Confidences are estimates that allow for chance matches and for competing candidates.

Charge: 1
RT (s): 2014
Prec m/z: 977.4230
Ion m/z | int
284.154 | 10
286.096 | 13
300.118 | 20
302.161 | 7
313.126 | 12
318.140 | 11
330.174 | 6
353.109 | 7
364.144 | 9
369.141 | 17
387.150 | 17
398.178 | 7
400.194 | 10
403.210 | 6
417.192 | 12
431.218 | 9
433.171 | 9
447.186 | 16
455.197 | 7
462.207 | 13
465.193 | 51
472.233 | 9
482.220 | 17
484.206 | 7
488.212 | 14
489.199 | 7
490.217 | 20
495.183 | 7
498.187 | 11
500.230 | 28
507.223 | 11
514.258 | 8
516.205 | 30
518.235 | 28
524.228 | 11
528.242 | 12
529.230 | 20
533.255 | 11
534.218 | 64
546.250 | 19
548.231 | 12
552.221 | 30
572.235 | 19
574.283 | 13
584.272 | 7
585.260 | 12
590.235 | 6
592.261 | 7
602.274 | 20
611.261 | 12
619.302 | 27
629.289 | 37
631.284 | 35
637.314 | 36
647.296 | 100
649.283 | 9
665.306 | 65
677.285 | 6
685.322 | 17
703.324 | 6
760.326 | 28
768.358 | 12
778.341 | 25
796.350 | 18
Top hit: FTDTSLMY
Assignment confidence: almost certain, 99%
Mods: none | Molecular formula: C44H64N8O15S | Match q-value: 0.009 | From protein: Homeobox protein TGIF1 (TGIF1, Q15583) | Species: Homo sapiens | Neutral mass: 976.416 Da | Residues whose order the peaks leave open: F1-D3
Annotation: y2 at 313.126 | b3 at 364.144 | internal-DTSL at 417.192 | b4-H2O at 447.186 | b4 at 465.193 | a5 at 524.228 | b5-H2O at 534.218 | b5 at 552.221 | a6 at 637.314 | b6-H2O at 647.296 | b6 at 665.306 | a7 at 768.358 | b7-H2O at 778.341 | b7 at 796.350

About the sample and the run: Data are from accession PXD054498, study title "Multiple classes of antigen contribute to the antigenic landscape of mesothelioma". Organism(s): Homo sapiens. Was there a digestion step? No, the peptides were measured without protease treatment. Tandem mass spectra were obtained on Bruker Daltonics timsTOF series.